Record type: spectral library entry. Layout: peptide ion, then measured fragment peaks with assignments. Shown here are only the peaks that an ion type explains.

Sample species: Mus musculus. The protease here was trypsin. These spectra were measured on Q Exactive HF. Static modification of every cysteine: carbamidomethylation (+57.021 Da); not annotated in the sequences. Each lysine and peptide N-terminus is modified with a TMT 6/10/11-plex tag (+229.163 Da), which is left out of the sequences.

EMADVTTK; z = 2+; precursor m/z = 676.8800
104.054, int 1 imm. M / 201.124, int 1 int VT / 230.171, int 100 cleaved tag / 318.113, int 4 int MAD / 331.219, int 26 a_1
359.213, int 48 b_1 / 359.250, int 1 y_1-NH3 / 376.276, int 29 y_1 / 462.259, int 9 a_2 / 477.324, int 20 y_2
490.254, int 27 b_2 / 533.298, int 7 a_3 / 561.292, int 13 b_3 / 578.371, int 20 y_3 / 747.393, int 4 a_5
775.386, int 17 b_5 / 792.469, int 8 y_5 / 858.422, int 4 b_6-H2O / 863.502, int 8 y_6 / 876.435, int 10 b_6
959.474, int 1 b_7-H2O / 977.487, int 2 b_7 / 994.546, int 7 y_7
Confidence: 0.99

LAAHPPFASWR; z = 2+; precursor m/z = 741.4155
110.072, int 22 imm. H / 120.081, int 7 imm. F / 159.092, int 3 imm. W / 175.119, int 10 y_1 / 230.171, int 100 cleaved tag
315.260, int 12 a_1 / 342.182, int 4 int PPF / 343.255, int 16 b_1 / 386.297, int 4 a_2 / 413.219, int 6 int PPFA
414.292, int 22 b_2 / 457.335, int 5 a_3 / 485.329, int 24 b_3 / 500.252, int 4 int PPFAS / 594.394, int 10 a_4
622.389, int 9 b_4 / 763.389, int 5 y_6 / 843.418, int 8 y_7-NH3 / 860.443, int 17 y_7 / 997.500, int 3 y_8
1139.573, int 3 y_10
Confidence: 0.99

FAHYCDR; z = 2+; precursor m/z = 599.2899
110.072, int 63 imm. H / 112.088, int 8 imm. R-NH3 / 120.081, int 3 imm. F / 133.044, int 4 imm. C(cam) / 136.076, int 32 imm. Y
158.093, int 10 y_1-NH3 / 175.119, int 64 y_1 / 181.109, int 9 int AH-CO / 209.104, int 20 int AH / 230.171, int 100 cleaved tag
273.135, int 9 int HY-CO / 276.066, int 8 int CD / 290.147, int 3 y_2 / 301.130, int 14 int HY / 324.102, int 7 int YC
349.245, int 14 a_1 / 372.168, int 13 int AHY / 377.240, int 28 b_1 / 420.282, int 11 a_2 / 439.129, int 3 int YCD
448.277, int 40 b_2 / 450.178, int 4 y_3 / 557.340, int 19 a_3 / 567.326, int 34 b_3-H2O / 576.189, int 6 int HYCD
585.337, int 27 b_3 / 596.216, int 3 y_4-NH3 / 613.241, int 14 y_4 / 748.399, int 6 b_4 / 750.299, int 8 y_5
821.335, int 9 y_6
Confidence: 0.99

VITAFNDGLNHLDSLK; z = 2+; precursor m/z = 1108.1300
110.072, int 17 imm. H / 120.081, int 7 imm. F / 230.171, int 100 cleaved tag / 251.151, int 2 int HL / 252.110, int 2 int NH
301.244, int 34 a_1 / 329.239, int 60 b_1 / 376.276, int 36 y_1 / 414.329, int 5 a_2 / 422.216, int 2 int GLNH
442.324, int 30 b_2 / 480.221, int 2 int NHLD / 489.361, int 9 y_2 / 515.376, int 2 a_3 / 525.362, int 6 b_3-H2O
543.371, int 29 b_3 / 576.394, int 39 y_3 / 586.414, int 5 a_4 / 596.398, int 8 b_4-H2O / 614.409, int 24 b_4
691.420, int 16 y_4 / 733.483, int 4 a_5 / 761.478, int 10 b_5 / 804.505, int 14 y_5 / 875.518, int 5 b_6
941.564, int 11 y_6 / 990.550, int 16 b_7 / 1047.570, int 5 b_8 / 1055.607, int 5 y_7 / 1132.664, int 2 a_9
1160.653, int 5 b_9 / 1225.714, int 7 y_9 / 1274.698, int 8 b_10 / 1340.732, int 3 y_10 / 1411.758, int 2 b_11
1454.782, int 2 y_11 / 1601.861, int 2 y_12 / 1639.854, int 2 b_13
Confidence: 0.99

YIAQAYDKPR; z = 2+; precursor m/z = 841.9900
112.087, int 3 imm. R-NH3 / 175.119, int 11 y_1 / 230.171, int 100 cleaved tag / 272.172, int 9 y_2 / 365.239, int 17 a_1
393.234, int 37 b_1 / 478.325, int 7 a_2 / 506.318, int 16 b_2 / 577.356, int 11 b_3 / 612.405, int 10 y_3-NH3
629.431, int 39 y_3 / 677.422, int 2 a_4 / 705.416, int 10 b_4 / 744.458, int 4 y_4 / 776.451, int 5 b_5
833.473, int 4 parent-NH3^2 / 907.517, int 3 y_5 / 978.561, int 5 y_6 / 1054.543, int 11 b_7 / 1089.592, int 3 y_7-NH3
1106.625, int 4 y_7 / 1160.628, int 2 y_8-NH3 / 1177.656, int 13 y_8 / 1290.740, int 9 y_9
Confidence: 0.99

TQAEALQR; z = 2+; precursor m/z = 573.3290
101.072, int 18 imm. Q / 102.056, int 9 imm. E / 112.088, int 13 imm. R-NH3 / 158.093, int 18 y_1-NH3 / 175.119, int 65 y_1
200.103, int 3 int QA / 201.087, int 8 int AE / 230.171, int 100 cleaved tag / 242.150, int 7 int LQ / 272.124, int 3 int AEA
286.151, int 16 y_2-NH3 / 303.177, int 7 y_2 / 303.224, int 9 a_1 / 329.145, int 7 int QAE / 331.218, int 15 b_1
399.235, int 5 y_3-NH3 / 431.282, int 3 a_2 / 459.278, int 22 b_2 / 487.300, int 34 y_4 / 502.319, int 9 a_3
530.315, int 21 b_3 / 616.340, int 7 y_5 / 631.363, int 14 a_4 / 659.357, int 67 b_4 / 687.377, int 10 y_6
702.401, int 10 a_5 / 730.395, int 58 b_5 / 798.412, int 5 y_7-NH3 / 815.437, int 8 y_7 / 843.479, int 12 b_6
Confidence: 0.99